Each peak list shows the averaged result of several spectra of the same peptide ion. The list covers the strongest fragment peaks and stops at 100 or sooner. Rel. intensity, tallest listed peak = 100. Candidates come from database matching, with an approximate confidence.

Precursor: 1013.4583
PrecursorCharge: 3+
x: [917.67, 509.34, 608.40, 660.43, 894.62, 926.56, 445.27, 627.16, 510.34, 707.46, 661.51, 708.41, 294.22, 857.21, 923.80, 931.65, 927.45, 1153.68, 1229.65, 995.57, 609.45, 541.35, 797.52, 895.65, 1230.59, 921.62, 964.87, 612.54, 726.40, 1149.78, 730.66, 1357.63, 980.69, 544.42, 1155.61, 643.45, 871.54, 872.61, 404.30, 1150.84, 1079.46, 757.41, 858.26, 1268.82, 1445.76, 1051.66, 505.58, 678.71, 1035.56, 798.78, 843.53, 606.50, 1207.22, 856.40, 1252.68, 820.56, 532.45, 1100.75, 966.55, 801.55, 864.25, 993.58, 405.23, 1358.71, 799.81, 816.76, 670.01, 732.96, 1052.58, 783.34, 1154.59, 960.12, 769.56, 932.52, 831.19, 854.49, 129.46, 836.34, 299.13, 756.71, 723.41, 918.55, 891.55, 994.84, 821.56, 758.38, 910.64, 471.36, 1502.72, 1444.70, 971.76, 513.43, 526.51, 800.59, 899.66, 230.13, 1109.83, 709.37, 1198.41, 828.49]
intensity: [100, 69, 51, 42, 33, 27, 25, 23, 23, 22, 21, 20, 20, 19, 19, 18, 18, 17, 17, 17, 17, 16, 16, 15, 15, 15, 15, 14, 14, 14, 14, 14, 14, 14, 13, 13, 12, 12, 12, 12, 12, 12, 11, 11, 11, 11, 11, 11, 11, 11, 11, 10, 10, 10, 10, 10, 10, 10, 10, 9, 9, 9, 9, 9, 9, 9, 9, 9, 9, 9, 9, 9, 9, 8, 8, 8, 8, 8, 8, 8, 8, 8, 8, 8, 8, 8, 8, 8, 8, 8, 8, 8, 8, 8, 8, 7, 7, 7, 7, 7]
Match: ERSPAANAESSEQSSDN[Deamidated]QNNTLVVSQM[Oxidation]K (confidence 0.30); else ERSPAANAESSEQ[Deamidated]SSDNQNNTLVVSQM[Oxidation]K (confidence 0.30); else ERSPAANAESSEQSSDNQ[Deamidated]NNTLVVSQM[Oxidation]K (confidence 0.20); else ERSPAANAESSEQSSDNQN[Deamidated]NTLVVSQM[Oxidation]K (confidence 0.15)
Peak assignments (first sequence): 294.22 [y(2)], 404.30 [y(3)-18], 509.34 [y(4)], 510.34 [y(4) isotope], 513.43 [a(5)], 541.35 [b(5)], 608.40 [y(5)], 609.45 [y(5) isotope], 612.54 [b(6)], 707.46 [y(6)], 726.40 [b(7)], 757.41 [b(15)-18^2+], 797.52 [b(8)], 820.56 [y(7)], 921.62 [y(8)], 926.56 [b(9)], 927.45 [b(9) isotope], 993.58 [b(19)-18^2+], 995.57 [b(10)-18], 1035.56 [y(9)], 1149.78 [y(10)], 1150.84 [y(10) isotope], 1207.22 [b(23)-18^2+], 1229.65 [b(12)], 1230.59 [b(12) isotope], 1357.63 [b(13)], 1358.71 [b(13) isotope], 1444.70 [b(14)]

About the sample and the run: Sample species: Zea mays. Fragmentation method: HCD. MS2 resolution: low (0.5 m/z tolerance).